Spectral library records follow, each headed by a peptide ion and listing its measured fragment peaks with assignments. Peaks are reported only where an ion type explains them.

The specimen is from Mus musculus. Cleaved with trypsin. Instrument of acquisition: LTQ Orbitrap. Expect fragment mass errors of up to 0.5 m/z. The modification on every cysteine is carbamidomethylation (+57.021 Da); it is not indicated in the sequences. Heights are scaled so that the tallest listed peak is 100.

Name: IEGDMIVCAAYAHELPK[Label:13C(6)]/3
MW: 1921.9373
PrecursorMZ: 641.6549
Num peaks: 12
215.2 5 a(2)
243.2 8 b(2)
629.2 3 y(5)
632.6 18 y(11)²⁺
689.3 12 y(12)²⁺
755.0 8 y(13)²⁺
812.7 6 y(14)²⁺
840.8 100 y(15)²⁺
863.3 3 y(7)
896.6 11 y(16)-H2O²⁺
905.3 14 y(16)²⁺
1005.5 2 y(9)
Match confidence: 99%

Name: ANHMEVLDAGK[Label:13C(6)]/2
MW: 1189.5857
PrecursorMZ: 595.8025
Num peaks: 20
281.3 12 y(3)
323.2 6 b(3)
378.1 3 y(4)-H2O
396.1 4 y(4)
454.2 4 b(4)
503.2 58 y(9)²⁺
509.3 4 y(5)
583.3 4 b(5)
587.2 100 parent-H2O²⁺
608.3 2 y(6)
682.2 4 b(6)
737.5 14 y(7)
778.3 2 b(7)-NH3
795.3 5 b(7)
868.6 14 y(8)
893.4 4 b(8)-NH3
910.2 11 b(8)
981.3 3 b(9)
1005.4 5 y(9)
1038.3 2 b(10)
Match confidence: 99%

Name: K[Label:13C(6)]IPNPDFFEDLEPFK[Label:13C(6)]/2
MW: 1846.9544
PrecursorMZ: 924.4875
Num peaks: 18
397.3 14 y(3)
639.4 13 y(5)
695.3 5 y(11)²⁺
754.3 6 y(6)
792.0 5 y(13)-H2O²⁺
801.1 100 y(13)²⁺
857.3 22 y(14)²⁺
915.4 9 parent-H2O²⁺
1030.4 5 y(8)
1177.4 7 y(9)
1209.4 14 b(10)
1210.5 7 b(10) isotope
1389.6 43 y(11)
1390.6 23 y(11) isotope
1451.7 9 b(12)
1452.7 6 b(12) isotope
1600.6 25 y(13)
1601.7 18 y(13) isotope
Match confidence: 99%